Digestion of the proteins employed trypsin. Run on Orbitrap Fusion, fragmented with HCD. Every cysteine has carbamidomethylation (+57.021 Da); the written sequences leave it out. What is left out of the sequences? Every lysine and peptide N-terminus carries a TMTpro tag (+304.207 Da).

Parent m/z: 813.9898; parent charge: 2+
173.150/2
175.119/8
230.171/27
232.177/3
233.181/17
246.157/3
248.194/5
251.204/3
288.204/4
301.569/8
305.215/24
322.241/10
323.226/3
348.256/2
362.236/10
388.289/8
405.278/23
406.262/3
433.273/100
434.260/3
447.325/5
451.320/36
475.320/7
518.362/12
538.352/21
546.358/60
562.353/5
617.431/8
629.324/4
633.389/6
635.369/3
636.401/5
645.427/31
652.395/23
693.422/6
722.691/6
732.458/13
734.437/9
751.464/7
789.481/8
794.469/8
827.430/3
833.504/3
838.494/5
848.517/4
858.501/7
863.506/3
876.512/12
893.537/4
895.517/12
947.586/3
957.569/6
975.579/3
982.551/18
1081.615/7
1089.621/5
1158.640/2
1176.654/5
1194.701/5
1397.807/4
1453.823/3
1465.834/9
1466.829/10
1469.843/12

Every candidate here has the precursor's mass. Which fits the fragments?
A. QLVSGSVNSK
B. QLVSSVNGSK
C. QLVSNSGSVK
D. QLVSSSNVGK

Chosen: A (QLVSGSVNSK). For the b and y ions, the match counts are 18 for A, 12 for B, 10 for C and 10 for D.

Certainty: near certain, 99%
Fragment assignments:
305.215: intact tag
405.278: a1
433.273: b1
451.320: y1
518.362: a2
538.352: y2
546.358: b2
617.431: a3
635.369: y3-NH3
645.427: b3
652.395: y3
732.458: b4
734.437: y4-NH3
751.464: y4
789.481: b5
838.494: y5
848.517: a6
858.501: b6-H2O
876.512: b6
895.517: y6
947.586: a7
957.569: b7-H2O
975.579: b7
982.551: y7
1081.615: y8
1089.621: b8
1158.640: b9-H2O
1176.654: b9
1194.701: y9
Probable second peptide in the scan: GLSATVTGGQK/2 at m/z 813.99, with b2 475.320, b3 562.353, b4 633.389, y3 636.401, y4 693.422, y5 794.469, b6 833.504, y6 893.537